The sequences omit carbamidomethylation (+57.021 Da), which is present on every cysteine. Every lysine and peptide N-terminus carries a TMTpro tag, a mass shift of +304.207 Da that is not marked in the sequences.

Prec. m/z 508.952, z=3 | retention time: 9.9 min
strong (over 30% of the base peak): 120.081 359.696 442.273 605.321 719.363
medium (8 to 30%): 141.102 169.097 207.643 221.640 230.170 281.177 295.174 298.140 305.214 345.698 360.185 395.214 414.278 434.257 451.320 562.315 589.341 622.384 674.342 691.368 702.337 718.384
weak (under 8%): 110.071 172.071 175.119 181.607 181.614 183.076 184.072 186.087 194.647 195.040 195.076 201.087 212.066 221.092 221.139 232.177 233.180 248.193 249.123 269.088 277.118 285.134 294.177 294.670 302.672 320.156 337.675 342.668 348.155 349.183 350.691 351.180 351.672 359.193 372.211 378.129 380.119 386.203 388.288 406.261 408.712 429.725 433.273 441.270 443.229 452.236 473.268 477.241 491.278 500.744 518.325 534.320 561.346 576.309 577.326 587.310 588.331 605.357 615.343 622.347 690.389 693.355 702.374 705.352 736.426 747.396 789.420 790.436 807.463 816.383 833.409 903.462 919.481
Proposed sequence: HFEANNGK (confidence 99%)
Modifications: only the fixed ones
Formula: C55[13C]14H107N15[15N]4O19
Bond coverage: 6 of 7
Observed mass: 1523.834 Da
Stretches of unproven order: N6-G7
Peak labels: 110.071 [H immonium], 120.081 [F immonium], 172.071 [internal-NG], 183.076 [internal-EA-H2O], 186.087 [internal-AN], 201.087 [internal-EA], 221.640 [b_1 2+], 249.123 [internal-FE-CO], 277.118 [internal-FE], 295.174 [b_2 2+], 305.214 [cleaved tag], 348.155 [internal-FEA], 350.691 [b_3-H2O 2+], 359.696 [b_3 2+], 395.214 [b_4 2+], 414.278 [a_1], 442.273 [b_1], 443.229 [b_5-H2O 2+], 451.320 [y_1], 452.236 [b_5 2+], 500.744 [b_6-NH3 2+], 561.346 [a_2], 589.341 [b_2], 605.357 [y_3-NH3], 622.384 [y_3], 690.389 [a_3], 718.384 [b_3], 736.426 [y_4], 789.420 [b_4], 790.436 [y_5-NH3], 807.463 [y_5], 903.462 [b_5], 919.481 [y_6-NH3]
Probable second peptide in the scan: QEMQEVQSSR (3+, m/z 509.26): 175.119 [y_1], 349.183 [y_3], 477.241 [y_4], 562.315 [b_2], 576.309 [y_5], 693.355 [b_3], 705.352 [y_6], 833.409 [y_7]

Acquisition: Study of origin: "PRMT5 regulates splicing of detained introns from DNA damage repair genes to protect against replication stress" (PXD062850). The sample material stems from Homo sapiens. Peptides were produced with trypsin as the protease. For these measurements the instrument was Orbitrap Eclipse and fragmentation was done by HCD.